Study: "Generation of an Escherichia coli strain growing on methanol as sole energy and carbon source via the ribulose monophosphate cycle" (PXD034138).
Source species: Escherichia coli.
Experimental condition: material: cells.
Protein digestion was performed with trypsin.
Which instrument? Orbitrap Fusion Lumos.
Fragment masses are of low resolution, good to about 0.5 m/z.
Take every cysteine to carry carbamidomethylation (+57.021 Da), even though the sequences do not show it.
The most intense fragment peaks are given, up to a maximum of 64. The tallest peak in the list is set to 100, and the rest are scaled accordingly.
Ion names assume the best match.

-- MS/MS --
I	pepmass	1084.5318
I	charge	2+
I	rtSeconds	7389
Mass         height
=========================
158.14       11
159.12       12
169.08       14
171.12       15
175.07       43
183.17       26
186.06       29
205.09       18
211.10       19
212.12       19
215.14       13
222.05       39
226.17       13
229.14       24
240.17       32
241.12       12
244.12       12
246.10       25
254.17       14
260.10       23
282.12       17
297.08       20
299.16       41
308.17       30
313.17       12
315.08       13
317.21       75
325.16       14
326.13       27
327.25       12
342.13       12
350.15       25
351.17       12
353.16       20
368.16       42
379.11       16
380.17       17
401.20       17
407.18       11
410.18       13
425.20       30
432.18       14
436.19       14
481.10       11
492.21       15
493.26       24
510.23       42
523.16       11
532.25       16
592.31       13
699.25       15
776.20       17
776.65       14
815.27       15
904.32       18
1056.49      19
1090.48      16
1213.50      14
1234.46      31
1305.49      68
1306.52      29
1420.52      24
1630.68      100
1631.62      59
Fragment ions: y1 +R 175.07 | y2 +A 246.10 | y3 +A 317.21 | y4 +D 432.18 | y5 +C 592.31 | y7 +AI 776.20 | y8 +Q 904.32 | y9 +W 1090.48 | y11 +GS 1234.46 | y12 +A 1305.49 | y13 +D 1420.52 | y15 +PL 1630.68 | b2 +[Gln->pyro-Glu]-QK 240.17 | b3 +Q 368.16 | b4 +G 425.20 | y1-NH3 158.14 | y2-NH3 229.14 | y3-H2O 299.16 | b2-H2O 222.05 | b3-H2O 350.15 | b4-H2O 407.18 | a2 212.12 | a5 510.23 | imm(W) 159.12 | y12 isotope 1306.52 | y15 isotope 1631.62
Top hit: [Gln->pyro-Glu]-QKQGIPLDAGSWQAICDAAR
Match probability: 0.99
Molecular formula: C93H146N28O30S; Matched intensity: 58%; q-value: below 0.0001; Protein: Hydroxycarboxylate dehydrogenase B (hcxB, P30178); Species: Escherichia coli; Neutral mass: 2167.049 Da